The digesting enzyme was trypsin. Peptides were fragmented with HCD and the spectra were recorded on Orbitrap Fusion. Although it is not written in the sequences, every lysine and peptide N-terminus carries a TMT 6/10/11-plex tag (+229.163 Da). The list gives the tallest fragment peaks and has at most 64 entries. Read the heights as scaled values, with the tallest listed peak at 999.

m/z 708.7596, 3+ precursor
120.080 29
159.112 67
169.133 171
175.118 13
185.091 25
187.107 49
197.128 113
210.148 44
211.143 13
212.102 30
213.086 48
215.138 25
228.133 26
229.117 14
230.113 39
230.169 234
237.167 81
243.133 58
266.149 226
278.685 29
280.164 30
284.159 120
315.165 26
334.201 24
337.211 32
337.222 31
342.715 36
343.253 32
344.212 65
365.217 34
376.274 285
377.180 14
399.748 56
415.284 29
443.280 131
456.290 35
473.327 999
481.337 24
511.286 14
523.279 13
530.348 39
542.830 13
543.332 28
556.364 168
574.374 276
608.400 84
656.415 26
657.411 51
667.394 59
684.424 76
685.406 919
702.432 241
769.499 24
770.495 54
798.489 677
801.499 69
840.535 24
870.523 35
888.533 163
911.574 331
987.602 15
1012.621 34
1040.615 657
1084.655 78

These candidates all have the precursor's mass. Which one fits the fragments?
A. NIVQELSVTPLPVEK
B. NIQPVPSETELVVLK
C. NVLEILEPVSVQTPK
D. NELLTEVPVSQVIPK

Chosen: C (NVLEILEPVSVQTPK). The b and y ion matches total 8 for A, 2 for B, 17 for C and 4 for D.

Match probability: 99%
Identified fragments: 159.11 [int(VS-CO)] | 169.13 [int(PV-CO)] | 187.11 [int(VS)] | 197.13 [int(PV)] | 212.10 [int(QT-H2O)] | 215.14 [int(LE-CO)] | 228.13 [int(VQ)] | 230.11 [int(QT)] | 230.17 [intact tag] | 237.17 [y2++] | 243.13 [int(LE)] | 266.15 [int(PVS-H2O)] | 278.69 [y3-H2O++] | 284.16 [int(PVS)] | 315.17 [int(SVQ)] | 342.72 [y4-H2O++] | 344.21 [b1] | 376.27 [y1] | 415.28 [a2] | 443.28 [b2] | 473.33 [y2] | 511.29 [int(PVSVQ)] | 542.83 [y8++] | 556.36 [b3] | 574.37 [y3] | 657.41 [a4] | 667.39 [b4-H2O] | 684.42 [y4-H2O] | 685.41 [b4] | 702.43 [y4] | 770.50 [a5] | 798.49 [b5] | 801.50 [y5] | 870.52 [y6-H2O] | 888.53 [y6] | 911.57 [b6] | 987.60 [y7] | 1012.62 [a7] | 1040.62 [b7] | 1084.66 [y8]